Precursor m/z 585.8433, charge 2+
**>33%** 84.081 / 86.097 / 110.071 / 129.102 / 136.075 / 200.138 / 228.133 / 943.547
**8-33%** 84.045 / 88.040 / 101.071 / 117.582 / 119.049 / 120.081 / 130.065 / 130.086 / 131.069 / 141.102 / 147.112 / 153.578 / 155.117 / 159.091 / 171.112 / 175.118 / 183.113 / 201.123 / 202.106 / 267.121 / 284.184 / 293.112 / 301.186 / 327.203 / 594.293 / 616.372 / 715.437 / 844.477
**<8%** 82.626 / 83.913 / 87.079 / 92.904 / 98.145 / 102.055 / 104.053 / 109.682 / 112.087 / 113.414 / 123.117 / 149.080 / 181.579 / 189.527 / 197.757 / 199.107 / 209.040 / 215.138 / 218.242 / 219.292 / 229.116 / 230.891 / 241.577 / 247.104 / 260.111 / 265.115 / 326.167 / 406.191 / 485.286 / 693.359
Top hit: NIVEVTVAVAR
Assignment confidence: almost certain
Also possible: none in contention
Precursor mass error: -4.1 ppm; Share of listed intensity explained: 36%; Cleavages seen: 5 of 10; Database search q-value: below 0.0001; Protein: histidine kinase (NITMOv2_2703, A0A0K2GE31); Taxon: Nitrospira moscoviensis
Explained peaks:
- Imm-E-H2O, 84.045
- Imm-L/I, 86.097
- Imm-E, 102.055
- Imm-R-NH3, 112.087
- y(1), 175.118
- a(2), 200.138
- b(2), 228.133
- b(3), 327.203
- y(6), 616.372
- y(7), 715.437
- y(8), 844.477
- y(9), 943.547

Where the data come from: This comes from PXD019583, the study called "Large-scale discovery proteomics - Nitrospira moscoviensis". The sample derives from Nitrospira moscoviensis. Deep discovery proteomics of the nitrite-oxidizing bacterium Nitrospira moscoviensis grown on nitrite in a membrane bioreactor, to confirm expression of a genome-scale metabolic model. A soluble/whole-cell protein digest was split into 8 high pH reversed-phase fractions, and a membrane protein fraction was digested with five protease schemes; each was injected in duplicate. Proteolysis: trypsin. Instrument for these spectra: Q Exactive.